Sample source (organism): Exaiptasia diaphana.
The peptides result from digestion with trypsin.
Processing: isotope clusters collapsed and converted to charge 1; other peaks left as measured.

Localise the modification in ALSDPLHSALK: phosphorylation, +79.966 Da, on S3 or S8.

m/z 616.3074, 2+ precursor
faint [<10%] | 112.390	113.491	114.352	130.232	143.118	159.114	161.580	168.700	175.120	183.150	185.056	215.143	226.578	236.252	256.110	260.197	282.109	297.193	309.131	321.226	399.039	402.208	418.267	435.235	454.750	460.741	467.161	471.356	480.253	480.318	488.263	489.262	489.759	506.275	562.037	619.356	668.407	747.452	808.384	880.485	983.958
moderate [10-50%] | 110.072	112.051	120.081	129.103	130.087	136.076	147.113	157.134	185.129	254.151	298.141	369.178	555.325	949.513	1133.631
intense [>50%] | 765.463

The modification sits at S3, so the peptide is ALS(ph)DPLHSALK. A modification at S3 accounts for y4 at 418.267, y5 at 555.325 and y7 at 765.463, whereas one at S8 does not.

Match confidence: 0.99
Interpreted peaks:
mz,ion
147.11,y1
260.20,y2
418.27,y4
555.33,y5
668.41,y6
765.46,y7
880.49,y8
185.13,b2
129.10,y1-H2O
130.09,y1-NH3
747.45,y7-H2O
949.51,y9-H3PO4
254.15,b3-H3PO4
369.18,b4-H3PO4
402.21,b8-H3PO4++
157.13,a2
435.24,int(PLHS)
506.28,int(PLHSA)
619.36,int(PLHSAL)
110.07,imm. H